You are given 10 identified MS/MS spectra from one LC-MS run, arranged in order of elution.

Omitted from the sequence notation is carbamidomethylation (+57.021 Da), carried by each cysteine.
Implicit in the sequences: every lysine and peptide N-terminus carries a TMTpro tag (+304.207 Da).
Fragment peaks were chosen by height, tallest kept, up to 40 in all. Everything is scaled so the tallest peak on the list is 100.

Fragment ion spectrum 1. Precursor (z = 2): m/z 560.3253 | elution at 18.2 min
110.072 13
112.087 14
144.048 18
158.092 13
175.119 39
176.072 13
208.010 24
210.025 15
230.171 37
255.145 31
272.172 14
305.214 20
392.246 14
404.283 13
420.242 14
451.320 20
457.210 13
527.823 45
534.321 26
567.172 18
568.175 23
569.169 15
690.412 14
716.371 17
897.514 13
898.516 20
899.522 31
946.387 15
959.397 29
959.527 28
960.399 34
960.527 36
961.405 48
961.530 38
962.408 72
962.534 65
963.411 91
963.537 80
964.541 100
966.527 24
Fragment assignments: 175.12 -> y1 +R | 272.17 -> y2 +P | 716.37 -> y7 | 404.28 -> b1 +V | 690.41 -> b4 +SAQ | 158.09 -> y1-NH3 | 255.15 -> y2-NH3 | 112.09 -> imm. R-NH3 | 305.21 -> intact tag
Best candidate: VSAQASPR
How sure: strong, 90%
Elemental formula: C41[13C]7H83N13[15N]2O15
Monoisotopic mass: 1118.6369 Da
Share of listed intensity explained: 15%
Bond coverage: 4 of 7

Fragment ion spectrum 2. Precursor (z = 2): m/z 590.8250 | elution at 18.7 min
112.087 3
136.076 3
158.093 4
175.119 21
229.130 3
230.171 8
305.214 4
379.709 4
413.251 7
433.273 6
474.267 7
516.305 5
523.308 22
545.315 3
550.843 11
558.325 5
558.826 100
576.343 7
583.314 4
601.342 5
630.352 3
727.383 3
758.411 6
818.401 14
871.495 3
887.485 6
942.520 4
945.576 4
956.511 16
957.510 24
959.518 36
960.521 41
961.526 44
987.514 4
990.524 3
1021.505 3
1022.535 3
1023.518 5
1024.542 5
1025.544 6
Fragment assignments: 175.12 -> y1 +R | 601.34 -> y5 | 433.27 -> b2 +GA | 158.09 -> y1-NH3 | 229.13 -> y2-NH3 | 630.35 -> b4-CH4SO | 758.41 -> b5-CH4SO | 871.50 -> b6-CH4SO | 558.83 -> p-CH4SO++ | 112.09 -> imm. R-NH3 | 305.21 -> intact tag
Best candidate: GAM[Oxidation]NQLAR
How sure: strong, 90%
Elemental formula: C42[13C]7H86N14[15N]2O15S
Monoisotopic mass: 1179.6355 Da
Share of listed intensity explained: 34%
Bond coverage: 3 of 7

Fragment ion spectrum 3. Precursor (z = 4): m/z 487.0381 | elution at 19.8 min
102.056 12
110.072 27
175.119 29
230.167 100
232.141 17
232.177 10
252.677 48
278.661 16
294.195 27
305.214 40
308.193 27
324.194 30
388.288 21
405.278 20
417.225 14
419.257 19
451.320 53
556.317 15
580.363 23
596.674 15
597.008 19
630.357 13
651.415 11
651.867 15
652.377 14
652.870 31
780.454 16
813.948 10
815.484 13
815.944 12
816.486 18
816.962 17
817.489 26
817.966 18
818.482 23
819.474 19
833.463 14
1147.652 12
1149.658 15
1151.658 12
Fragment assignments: 451.32 -> y1 +K | 324.19 -> b3++ +RAD | 417.23 -> b5++ +AD | 630.36 -> b3-NH3 | 305.21 -> intact tag
Best candidate: RADADKNDK
How sure: strong, 90%
Elemental formula: C64[13C]21H144N18[15N]6O26
Monoisotopic mass: 1944.1210 Da
Share of listed intensity explained: 17%
Bond coverage: 3 of 8

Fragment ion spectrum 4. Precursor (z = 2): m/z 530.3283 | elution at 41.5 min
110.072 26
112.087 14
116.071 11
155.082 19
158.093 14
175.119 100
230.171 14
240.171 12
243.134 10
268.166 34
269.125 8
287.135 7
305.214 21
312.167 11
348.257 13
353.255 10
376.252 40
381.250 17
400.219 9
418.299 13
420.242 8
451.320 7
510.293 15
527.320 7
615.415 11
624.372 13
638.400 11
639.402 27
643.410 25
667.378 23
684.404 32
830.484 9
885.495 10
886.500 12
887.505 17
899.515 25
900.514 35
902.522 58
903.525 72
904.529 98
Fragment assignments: 175.12 -> y1 +R | 684.40 -> y6 | 376.25 -> b1 +A | 643.41 -> b4 +PGI | 158.09 -> y1-NH3 | 287.14 -> y2-NH3 | 400.22 -> y3-NH3 | 667.38 -> y6-NH3 | 348.26 -> a1 | 615.42 -> a4 | 268.17 -> internal-PGI | 381.25 -> internal-PGIL | 510.29 -> internal-PGILE | 112.09 -> imm. R-NH3 | 305.21 -> intact tag
Best candidate: APGILER
How sure: strong, 85%
Elemental formula: C41[13C]7H83N11[15N]2O13
Monoisotopic mass: 1058.6409 Da
Share of listed intensity explained: 41%
Bond coverage: 3 of 6

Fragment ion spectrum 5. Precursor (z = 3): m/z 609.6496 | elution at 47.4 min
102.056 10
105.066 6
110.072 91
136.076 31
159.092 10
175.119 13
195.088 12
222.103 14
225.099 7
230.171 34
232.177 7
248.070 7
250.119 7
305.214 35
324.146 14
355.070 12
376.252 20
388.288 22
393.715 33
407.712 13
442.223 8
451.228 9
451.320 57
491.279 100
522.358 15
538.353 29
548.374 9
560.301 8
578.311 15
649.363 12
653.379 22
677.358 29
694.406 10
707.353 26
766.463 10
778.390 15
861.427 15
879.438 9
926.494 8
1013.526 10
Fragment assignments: 451.32 -> y1 +K | 538.35 -> y2 +S | 653.38 -> y3 +D | 766.46 -> y4 +L | 926.49 -> y5 +C | 1013.53 -> y6 +S | 376.25 -> b1 +A | 491.28 -> b2 +D | 677.36 -> b3 +W | 407.71 -> b4++ +H | 451.23 -> b5++ +S | 442.22 -> b5-H2O++ | 649.36 -> a3 | 225.10 -> internal-HS | 248.07 -> internal-SC | 324.15 -> internal-WH | 110.07 -> imm. H | 159.09 -> imm. W | 305.21 -> intact tag
Best candidate: ADWHSCLDSK
How sure: very strong, 99%
Elemental formula: C67[13C]14H125N17[15N]4O24S
Monoisotopic mass: 1825.9278 Da
Share of listed intensity explained: 60%
Bond coverage: 9 of 9

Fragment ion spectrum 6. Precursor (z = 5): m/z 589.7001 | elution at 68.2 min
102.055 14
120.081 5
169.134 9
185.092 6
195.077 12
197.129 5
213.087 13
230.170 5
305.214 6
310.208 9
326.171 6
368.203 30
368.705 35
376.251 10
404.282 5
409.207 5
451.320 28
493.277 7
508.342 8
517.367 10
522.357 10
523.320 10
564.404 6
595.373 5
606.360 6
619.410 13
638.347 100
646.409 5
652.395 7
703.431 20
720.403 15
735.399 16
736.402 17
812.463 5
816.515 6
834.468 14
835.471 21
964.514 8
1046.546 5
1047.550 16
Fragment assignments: 451.32 -> y1 +K | 522.36 -> y2 +A | 619.41 -> y3 +P | 310.21 -> y3++ | 493.28 -> b2 +MG | 606.36 -> b3 +I | 720.40 -> b4 +N | 102.06 -> imm. E | 305.21 -> intact tag
Best candidate: MGINPIM[Oxidation]M[Oxidation]SAGELESGNAGEPAK
How sure: strong, 85%
Elemental formula: C111[13C]14H208N28[15N]4O42S3
Monoisotopic mass: 2943.4637 Da
Share of listed intensity explained: 20%
Bond coverage: 6 of 22
Probable second peptide in the scan: DLIGIAETGSGK, charge 3, m/z 590.35; its peaks: 508.34 -> y2 | 595.37 -> y3 | 646.41 -> b3 | 652.40 -> y4 | 703.43 -> b4 | 816.52 -> b5

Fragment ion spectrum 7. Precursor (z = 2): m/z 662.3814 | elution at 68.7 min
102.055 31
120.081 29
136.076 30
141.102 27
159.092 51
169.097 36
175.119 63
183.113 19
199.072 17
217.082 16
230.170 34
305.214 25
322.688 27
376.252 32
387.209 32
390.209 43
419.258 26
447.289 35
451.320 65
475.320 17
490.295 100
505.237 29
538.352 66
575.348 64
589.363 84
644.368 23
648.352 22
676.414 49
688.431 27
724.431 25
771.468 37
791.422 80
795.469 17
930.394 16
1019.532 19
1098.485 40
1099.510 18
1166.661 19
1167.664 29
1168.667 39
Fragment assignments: 175.12 -> y1 +R | 676.41 -> y6 | 648.35 -> b3 +EVD | 102.06 -> imm. E | 120.08 -> imm. F | 305.21 -> intact tag
Best candidate: EVDVVGVFR
How sure: strong, 90%
Elemental formula: C54[13C]7H99N13[15N]2O17
Monoisotopic mass: 1322.7519 Da
Share of listed intensity explained: 15%
Bond coverage: 2 of 8
Source protein: Sorbitol dehydrogenase (SDH, Q9FJ95)
Protein's organism: Arabidopsis thaliana
Probable second peptide in the scan: AAQSEIDAVAWSK, charge 3, m/z 662.04; its peaks: 447.29 -> b2 | 451.32 -> y1 | 538.35 -> y2 | 575.35 -> b3 | 724.43 -> y3 | 791.42 -> b5 | 795.47 -> y4 | 1019.53 -> b7

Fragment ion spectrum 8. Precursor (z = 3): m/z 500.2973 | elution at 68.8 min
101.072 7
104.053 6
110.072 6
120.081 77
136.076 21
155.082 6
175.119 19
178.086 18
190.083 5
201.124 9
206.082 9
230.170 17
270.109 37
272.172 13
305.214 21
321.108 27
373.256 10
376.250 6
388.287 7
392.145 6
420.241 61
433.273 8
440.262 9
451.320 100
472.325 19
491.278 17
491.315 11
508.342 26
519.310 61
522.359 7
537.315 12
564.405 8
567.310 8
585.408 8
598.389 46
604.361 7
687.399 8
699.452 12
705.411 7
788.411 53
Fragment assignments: 451.32 -> y1 +K | 598.39 -> y2 +F | 420.24 -> b1 +D | 519.31 -> b2 +V | 788.41 -> b5 +PGD | 491.32 -> a2 | 155.08 -> internal-PG | 270.11 -> internal-PGD | 120.08 -> imm. F | 305.21 -> intact tag
Best candidate: DVPGDIFK
How sure: very strong, 99%
Elemental formula: C57[13C]14H113N11[15N]4O19
Monoisotopic mass: 1497.8688 Da
Share of listed intensity explained: 58%
Bond coverage: 5 of 7

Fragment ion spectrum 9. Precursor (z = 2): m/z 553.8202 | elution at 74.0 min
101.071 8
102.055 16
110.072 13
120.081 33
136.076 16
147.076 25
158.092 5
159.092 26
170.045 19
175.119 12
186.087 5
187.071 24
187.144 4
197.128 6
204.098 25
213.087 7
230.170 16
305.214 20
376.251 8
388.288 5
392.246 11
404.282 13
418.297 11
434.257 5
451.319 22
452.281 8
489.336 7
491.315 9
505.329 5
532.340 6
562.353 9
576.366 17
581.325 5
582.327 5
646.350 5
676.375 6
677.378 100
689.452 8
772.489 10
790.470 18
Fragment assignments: 147.08 -> y1 +Q | 204.10 -> y2 +G | 392.25 -> b1 +S | 491.32 -> b2 +V | 562.35 -> b3 +A | 677.38 -> b4 +D | 186.09 -> y2-H2O | 187.07 -> y2-NH3 | 101.07 -> imm. Q | 305.21 -> intact tag
Best candidate: SVADILGQ
How sure: very strong, 99%
Elemental formula: C42[13C]7H84N10[15N]2O16
Monoisotopic mass: 1105.6304 Da
Share of listed intensity explained: 41%
Bond coverage: 6 of 7
Source protein: Protein CURVATURE THYLAKOID 1C, chloroplastic (CURT1C, Q9M812)
Protein's organism: Arabidopsis thaliana

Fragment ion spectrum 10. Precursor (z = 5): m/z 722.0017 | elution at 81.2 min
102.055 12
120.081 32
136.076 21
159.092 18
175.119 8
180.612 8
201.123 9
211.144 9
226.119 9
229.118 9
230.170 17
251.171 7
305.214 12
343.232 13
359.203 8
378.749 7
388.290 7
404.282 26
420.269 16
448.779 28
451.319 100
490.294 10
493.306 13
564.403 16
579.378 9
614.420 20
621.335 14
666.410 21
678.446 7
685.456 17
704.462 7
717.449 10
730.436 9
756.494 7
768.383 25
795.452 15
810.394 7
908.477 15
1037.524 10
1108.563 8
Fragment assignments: 451.32 -> y1 +K | 579.38 -> y2 +Q | 666.41 -> y3 +S | 795.45 -> y4 +E | 404.28 -> b1 +V | 614.42 -> b3 +PI | 685.46 -> b4 +A | 756.49 -> b5 +A | 102.06 -> imm. E | 305.21 -> intact tag
Best candidate: VPIAATGAISIENAEIAVLDSDIGSVESQK
How sure: strong, 90%
Elemental formula: C145[13C]14H267N35[15N]4O54
Monoisotopic mass: 3604.9697 Da
Share of listed intensity explained: 39%
Bond coverage: 8 of 29

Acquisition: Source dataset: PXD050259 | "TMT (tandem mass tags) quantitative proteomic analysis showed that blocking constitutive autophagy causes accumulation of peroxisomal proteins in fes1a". The specimen is from Arabidopsis thaliana. Nine-day-old seedlings were lysed in SDT buffer, digested with trypsin by FASP, and 100 µg peptides per sample were TMT-labelled. The pooled peptides were fractionated and analysed by LC-MS/MS on a Q Exactive HF. Digestion protease: trypsin. Instrument: Q Exactive HF; fragmentation: HCD.